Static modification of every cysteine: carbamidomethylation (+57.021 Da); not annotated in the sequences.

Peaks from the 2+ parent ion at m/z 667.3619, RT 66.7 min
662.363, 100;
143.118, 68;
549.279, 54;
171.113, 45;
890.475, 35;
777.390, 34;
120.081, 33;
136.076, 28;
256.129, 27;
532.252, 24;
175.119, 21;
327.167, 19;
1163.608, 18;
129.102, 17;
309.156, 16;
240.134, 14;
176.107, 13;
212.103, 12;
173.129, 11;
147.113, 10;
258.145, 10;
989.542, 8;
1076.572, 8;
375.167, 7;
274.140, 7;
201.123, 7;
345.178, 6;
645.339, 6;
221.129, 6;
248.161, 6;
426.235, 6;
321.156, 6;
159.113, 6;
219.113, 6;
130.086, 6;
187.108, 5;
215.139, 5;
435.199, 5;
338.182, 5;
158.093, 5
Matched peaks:
Imm-Y: 136.08
a2: 143.12
y1-NH3: 158.09
internal-VS-CO: 159.11
b2: 171.11
y1: 175.12
internal-VS: 187.11
internal-PN: 212.10
b3-H2O: 240.13
internal-VSS-H2O: 256.13
b3: 258.15
internal-VSS: 274.14
y2-NH3: 321.16
b4-H2O: 327.17
y2: 338.18
b4: 345.18
internal-PNY: 375.17
b5-H2O: 426.24
y3-NH3: 435.20
y4-NH3: 532.25
y4: 549.28
y5-NH3: 645.34
y5: 662.36
y6: 777.39
y7: 890.48
y8: 989.54
y9: 1076.57
y10: 1163.61
Rank 1: AVSSVLDIPNYR 99%
Calculated mass: 1332.7038 Da | Error: +4.1 ppm | Intensity explained: 81% | Cleavages seen: 9 of 11 | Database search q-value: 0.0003 | Precursor neutral mass: 1332.709 Da | Order taken from the database: A1-V2, P9-N10

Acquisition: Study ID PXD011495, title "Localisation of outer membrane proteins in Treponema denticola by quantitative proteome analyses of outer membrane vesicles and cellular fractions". The origin of the sample is Treponema denticola ATCC 35405. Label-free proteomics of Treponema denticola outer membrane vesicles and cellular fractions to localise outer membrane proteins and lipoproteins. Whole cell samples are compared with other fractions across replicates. Proteolysis was carried out with trypsin. The peptide ions were fragmented by HCD; the mass spectrometer was Q Exactive.